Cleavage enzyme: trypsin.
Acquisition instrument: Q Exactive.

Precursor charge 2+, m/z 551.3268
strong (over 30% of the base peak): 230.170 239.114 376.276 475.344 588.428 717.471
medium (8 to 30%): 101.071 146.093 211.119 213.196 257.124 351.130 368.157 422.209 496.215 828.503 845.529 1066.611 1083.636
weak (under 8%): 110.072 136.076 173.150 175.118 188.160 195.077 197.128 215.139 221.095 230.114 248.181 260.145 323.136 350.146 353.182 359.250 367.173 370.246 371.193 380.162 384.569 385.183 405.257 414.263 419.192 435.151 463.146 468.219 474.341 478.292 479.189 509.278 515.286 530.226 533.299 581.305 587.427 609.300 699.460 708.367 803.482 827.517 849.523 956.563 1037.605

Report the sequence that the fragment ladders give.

With m/z 551.3268 and charge 2+, the precursor has a neutral mass of 1100.639 Da.

Reading the y ions from the C-terminus, with water plus a proton (19.018) as the start:
y1 376.276: +357.258 = K(+229.16)
y2 475.344: +99.068 = V
y3 588.428: +113.084 = L/I
y4 717.471: +129.043 = E
y5 845.529: +128.058 = Q
Gap between the last y ion and the whole peptide (MH+): 256.12 = perhaps Q + Q

b fragments, read from the N-terminus, starting with one proton (1.007):
b2 257.124: +256.117 = perhaps Q + Q
b3 385.183: +128.059 = Q

Combined: <gap 256.117>QELVK(tmt). These steps give only the mass of each gap. L is written for L/I.

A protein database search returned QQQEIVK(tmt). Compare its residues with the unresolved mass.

- QQ: calculated 256.117, observed 256.117
The peptide's calculated mass is 1100.639 Da.

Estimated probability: 0.99
Marked peaks: 376.276 y1+ +K(tmt) | 475.344 y2+ +V | 588.428 y3+ +I | 717.471 y4+ +E | 845.529 y5+ +Q | 257.124 b2+ +QQ | 385.183 b3+ +Q | 359.250 y1-NH3+ | 699.460 y4-H2O+ | 827.517 y5-H2O+ | 828.503 y5-NH3+ | 414.263 y5-H2O++ | 956.563 y6-NH3+ | 478.292 y6-H2O++ | 239.114 b2-H2O+ | 367.173 b3-H2O+ | 368.157 b3-NH3+ | 496.215 b4-H2O+ | 609.300 b5-H2O+ | 708.367 b6-H2O+ | 101.071 a1+ | 353.182 internal QEI-H2O | 371.193 internal QEI | 230.170 whole tag